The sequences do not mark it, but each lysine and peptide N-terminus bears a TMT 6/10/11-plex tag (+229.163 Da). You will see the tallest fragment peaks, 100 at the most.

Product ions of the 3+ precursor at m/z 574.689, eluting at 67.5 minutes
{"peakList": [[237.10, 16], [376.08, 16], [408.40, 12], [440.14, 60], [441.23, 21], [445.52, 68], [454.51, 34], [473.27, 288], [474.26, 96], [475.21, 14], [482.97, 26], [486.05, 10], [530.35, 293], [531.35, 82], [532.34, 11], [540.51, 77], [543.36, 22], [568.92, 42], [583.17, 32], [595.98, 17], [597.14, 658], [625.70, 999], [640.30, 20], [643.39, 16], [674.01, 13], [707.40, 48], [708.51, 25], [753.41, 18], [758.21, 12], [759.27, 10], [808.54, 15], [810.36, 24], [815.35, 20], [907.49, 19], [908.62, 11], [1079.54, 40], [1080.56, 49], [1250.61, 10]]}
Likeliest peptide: PLPGITVGDIGPK (almost certain, 99%)
Modifications: only the fixed ones; Backbone bonds with an ion: 8 of 12; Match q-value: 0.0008; Source protein: Peroxisomal acyl-coenzyme A oxidase 1 (ACOX1, Q15067); Protein positions: 217-229; Neutral mass: 1721.045 Da
Annotation:
b11^2	625.70
b10^2	597.14
y3	530.35
y2	473.27
y2 13C	474.26
y3 13C	531.35
b9^2	540.51
b2	440.14
b5	707.40
parent-H2O^3	568.92
b9	1079.54
b7^2	454.51
b8^2	482.97
b5 13C	708.51
b2 13C	441.23
b7	907.49
y4	643.39
b6	808.54
b7 13C	908.62

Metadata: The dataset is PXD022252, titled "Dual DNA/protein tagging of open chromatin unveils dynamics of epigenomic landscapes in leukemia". The sample is from Homo sapiens. Experimental condition: material: nuclear lysate; extract: streptavidin enrichment of biotin-tagged chromatin proteins. Proteins were digested with trypsin. Instrument and fragmentation method: LTQ Orbitrap, CID. Fragment m/z values are accurate only to about 0.5.